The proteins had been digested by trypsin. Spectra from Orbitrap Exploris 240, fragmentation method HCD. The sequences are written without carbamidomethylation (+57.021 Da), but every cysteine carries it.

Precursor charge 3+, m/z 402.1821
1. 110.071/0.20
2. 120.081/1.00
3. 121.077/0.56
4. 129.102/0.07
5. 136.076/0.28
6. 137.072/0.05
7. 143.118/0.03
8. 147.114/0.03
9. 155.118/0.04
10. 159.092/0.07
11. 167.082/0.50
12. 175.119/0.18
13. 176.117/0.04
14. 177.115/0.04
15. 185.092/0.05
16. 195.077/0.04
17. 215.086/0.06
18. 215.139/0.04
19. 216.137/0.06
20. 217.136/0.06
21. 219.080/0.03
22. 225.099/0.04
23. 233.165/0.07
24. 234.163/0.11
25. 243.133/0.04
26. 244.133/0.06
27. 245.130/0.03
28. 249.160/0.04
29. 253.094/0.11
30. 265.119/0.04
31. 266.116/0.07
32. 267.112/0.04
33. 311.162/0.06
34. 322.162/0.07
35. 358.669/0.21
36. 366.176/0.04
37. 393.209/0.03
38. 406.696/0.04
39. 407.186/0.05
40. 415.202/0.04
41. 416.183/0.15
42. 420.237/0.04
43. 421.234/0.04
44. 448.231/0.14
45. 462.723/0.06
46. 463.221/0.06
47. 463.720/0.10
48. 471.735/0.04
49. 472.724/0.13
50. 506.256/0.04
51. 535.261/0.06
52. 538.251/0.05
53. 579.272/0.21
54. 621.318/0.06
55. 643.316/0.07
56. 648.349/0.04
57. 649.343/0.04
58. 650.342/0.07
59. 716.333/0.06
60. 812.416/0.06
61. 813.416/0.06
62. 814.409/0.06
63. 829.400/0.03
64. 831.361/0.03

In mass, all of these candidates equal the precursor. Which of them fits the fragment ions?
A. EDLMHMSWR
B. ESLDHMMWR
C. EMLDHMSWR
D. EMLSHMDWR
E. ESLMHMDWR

It is C, EMLDHMSWR.

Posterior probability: 99%
Assignments: immonium H (110.071), immonium W (159.092), y1 (175.119), y5(2+) (358.669), int. LDH (366.176), y6(2+) (416.183), y3 (448.231), y7-18(2+) (463.720), y7(2+) (472.724), y8(2+) (538.251), y4 (579.272), y5 (716.333), y6 (831.361)